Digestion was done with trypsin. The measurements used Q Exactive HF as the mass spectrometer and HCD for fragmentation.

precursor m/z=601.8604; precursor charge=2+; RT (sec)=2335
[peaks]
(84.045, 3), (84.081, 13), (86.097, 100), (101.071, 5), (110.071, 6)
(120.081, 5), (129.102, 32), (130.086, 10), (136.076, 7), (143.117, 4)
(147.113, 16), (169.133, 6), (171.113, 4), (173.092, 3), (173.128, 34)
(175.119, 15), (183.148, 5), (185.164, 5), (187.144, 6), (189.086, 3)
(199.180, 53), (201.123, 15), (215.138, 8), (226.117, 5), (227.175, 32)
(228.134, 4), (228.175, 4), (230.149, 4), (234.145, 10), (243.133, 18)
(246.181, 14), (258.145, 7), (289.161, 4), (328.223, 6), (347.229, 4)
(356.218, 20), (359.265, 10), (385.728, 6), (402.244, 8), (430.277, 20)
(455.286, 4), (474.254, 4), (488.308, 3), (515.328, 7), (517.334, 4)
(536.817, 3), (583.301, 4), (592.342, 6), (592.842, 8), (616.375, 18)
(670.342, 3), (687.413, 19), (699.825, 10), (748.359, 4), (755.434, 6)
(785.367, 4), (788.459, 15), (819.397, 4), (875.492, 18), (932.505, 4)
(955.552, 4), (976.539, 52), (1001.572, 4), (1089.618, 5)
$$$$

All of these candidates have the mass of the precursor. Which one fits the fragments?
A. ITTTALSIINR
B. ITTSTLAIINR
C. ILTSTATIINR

Answer: C
For the b and y ions, the match counts are 6 for A, 6 for B and 12 for C.

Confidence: 0.99
Fragment annotation:
175.12 y1
289.16 y2
402.24 y3
515.33 y4
616.38 y5
687.41 y6
788.46 y7
875.49 y8
976.54 y9
1089.62 y10
227.18 b2
328.22 b3
385.73 y7-H2O²⁺
199.18 a2
173.09 int TA
187.14 int LT-CO
189.09 int TS
215.14 int LT
228.13 int IN
86.10 Imm-L/I